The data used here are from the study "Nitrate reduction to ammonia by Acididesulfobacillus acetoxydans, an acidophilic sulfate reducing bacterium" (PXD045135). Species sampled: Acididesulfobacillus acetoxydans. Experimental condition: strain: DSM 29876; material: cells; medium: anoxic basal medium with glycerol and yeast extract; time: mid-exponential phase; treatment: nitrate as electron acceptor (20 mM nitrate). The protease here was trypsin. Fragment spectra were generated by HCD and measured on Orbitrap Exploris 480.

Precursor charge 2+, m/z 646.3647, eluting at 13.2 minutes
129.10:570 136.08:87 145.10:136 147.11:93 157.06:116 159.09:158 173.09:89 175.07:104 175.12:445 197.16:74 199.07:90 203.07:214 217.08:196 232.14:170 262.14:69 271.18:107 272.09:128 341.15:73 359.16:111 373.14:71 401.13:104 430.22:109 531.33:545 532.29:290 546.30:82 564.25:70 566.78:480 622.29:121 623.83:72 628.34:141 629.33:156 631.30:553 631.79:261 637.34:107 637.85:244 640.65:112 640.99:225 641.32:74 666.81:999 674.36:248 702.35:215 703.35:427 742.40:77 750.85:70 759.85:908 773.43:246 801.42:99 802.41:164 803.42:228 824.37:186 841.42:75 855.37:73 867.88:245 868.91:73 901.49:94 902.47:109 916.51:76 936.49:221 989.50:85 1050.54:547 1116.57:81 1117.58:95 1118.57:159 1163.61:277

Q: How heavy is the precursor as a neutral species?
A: 1290.715 Da, from (m/z − 1.00728) × 2.

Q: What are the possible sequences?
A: KLNYVQNSLGR (prob. 0.99)

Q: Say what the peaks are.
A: 1050.54 is y9, 175.12 is y1, 1163.61 is y10, 674.36 is y6, 773.43 is y7, 637.85 is parent-NH3²⁺, 936.49 is y8, 232.14 is y2, 136.08 is imm. Y, 546.30 is y5

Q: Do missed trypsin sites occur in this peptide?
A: Missed sites: 1, after K1.